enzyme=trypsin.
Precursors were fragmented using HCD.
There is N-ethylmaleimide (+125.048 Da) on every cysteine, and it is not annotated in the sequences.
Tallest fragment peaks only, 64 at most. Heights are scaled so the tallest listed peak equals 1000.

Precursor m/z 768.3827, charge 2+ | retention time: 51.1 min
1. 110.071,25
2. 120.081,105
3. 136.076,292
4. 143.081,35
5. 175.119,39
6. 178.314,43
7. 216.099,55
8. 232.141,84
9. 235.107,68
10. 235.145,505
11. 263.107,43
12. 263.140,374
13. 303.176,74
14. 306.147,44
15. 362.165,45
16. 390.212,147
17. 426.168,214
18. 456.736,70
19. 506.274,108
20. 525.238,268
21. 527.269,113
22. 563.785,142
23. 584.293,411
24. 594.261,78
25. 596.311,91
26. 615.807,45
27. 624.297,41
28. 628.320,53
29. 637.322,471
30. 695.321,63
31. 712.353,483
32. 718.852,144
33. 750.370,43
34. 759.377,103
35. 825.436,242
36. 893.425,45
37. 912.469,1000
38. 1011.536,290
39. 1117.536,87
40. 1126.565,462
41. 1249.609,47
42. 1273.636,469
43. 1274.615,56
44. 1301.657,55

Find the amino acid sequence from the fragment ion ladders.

Taking the precursor at m/z 768.3827 with its charge of 2+, we get a neutral mass of 1534.751 Da.

y series, read from the C-terminus, beginning at water plus a proton (19.018):
y1 175.119: +156.101 = R
y2 232.141: +57.022 = G
y3 303.176: +71.035 = A
y4 390.212: +87.036 = S
y5 527.269: +137.057 = H
y6 584.293: +57.024 = G
y7 712.353: +128.060 = Q
y8 825.436: +113.083 = L/I
y9 912.469: +87.033 = S
y10 1011.536: +99.067 = V
y11 1126.565: +115.029 = D
y12 1273.636: +147.071 = F
The whole peptide (MH+) lies 262.12 above the last y ion, matching a gap (could be V + Y, in either order)

Starting from a proton (1.007), the b series reads from the N-terminus:
b2 263.140: +262.133 = a gap (could be V + Y, in either order)
b4 525.238: +262.098 = a gap (could be D + F, or M + M, in either order)
b5 624.297: +99.059 = V

Combined: (262.133 Da)FDVSLQGHSAGR. These steps give only the mass of each gap. Leu and Ile weigh the same, so both are written L.

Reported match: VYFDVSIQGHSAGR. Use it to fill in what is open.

VY accounts for the 262.133 gap (calc. 262.132).
Total: 1534.753 Da calculated, 1534.751 Da from the precursor.

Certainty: secure, 99%
Peak assignments: y9 (912.47), a2 (235.15), y7 (712.35), y12^2 (637.32), y12 (1273.64), y11 (1126.57), y6 (584.29), b2 (263.14), imm. Y (136.08), y10 (1011.54), b4 (525.24), y8 (825.44), YFD internal (426.17), y4 (390.21), y13^2 (718.85), y11^2 (563.79), y5 (527.27), y10^2 (506.27), imm. F (120.08), p-H2O^2 (759.38), a5 (596.31), y2 (232.14), y3 (303.18), y9^2 (456.74), y7-NH3 (695.32), SAG internal (216.10), y12-H2O^2 (628.32), b5 (624.30), y1 (175.12), imm. H (110.07)